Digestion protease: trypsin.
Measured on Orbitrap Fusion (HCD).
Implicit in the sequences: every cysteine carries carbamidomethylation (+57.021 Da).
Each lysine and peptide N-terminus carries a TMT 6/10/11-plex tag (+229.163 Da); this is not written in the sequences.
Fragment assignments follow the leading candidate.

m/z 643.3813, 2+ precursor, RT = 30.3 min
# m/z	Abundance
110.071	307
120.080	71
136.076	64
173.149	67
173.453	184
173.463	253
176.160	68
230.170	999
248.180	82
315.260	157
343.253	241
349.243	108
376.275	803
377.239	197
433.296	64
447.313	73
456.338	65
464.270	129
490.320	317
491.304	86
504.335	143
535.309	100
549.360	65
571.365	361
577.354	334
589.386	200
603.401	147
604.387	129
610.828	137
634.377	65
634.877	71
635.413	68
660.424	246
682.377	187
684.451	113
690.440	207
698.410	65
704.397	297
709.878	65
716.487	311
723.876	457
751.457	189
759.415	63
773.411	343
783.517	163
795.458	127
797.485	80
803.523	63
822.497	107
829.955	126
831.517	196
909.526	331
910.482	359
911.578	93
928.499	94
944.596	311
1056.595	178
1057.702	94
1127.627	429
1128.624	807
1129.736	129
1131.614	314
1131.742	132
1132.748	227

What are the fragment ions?
376.275 [y1+ +K] | 491.304 [y2+ +D] | 604.387 [y3+ +L] | 751.457 [y4+ +F] | 822.497 [y5+ +A] | 909.526 [y6+ +S] | 377.239 [b1+ +F] | 464.270 [b2+ +S] | 535.309 [b3+ +A] | 682.377 [b4+ +F] | 795.458 [b5+ +L] | 910.482 [b6+ +D] | 349.243 [a1+] | 634.377 [precursor-H2O++] | 120.080 [F immonium] | 230.170 [intact tag] | 634.877 [precursor-H2O++ isotope]

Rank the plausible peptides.
FSAFLDK, 90%
Apparently also in the isolation window: KWDTCAPEVILHAVGGK, 4+, precursor 642.87. Ions: 433.296 [y2+] | 490.320 [y3+] | 589.386 [y4+] | 660.424 [y5+] | 797.485 [y6+]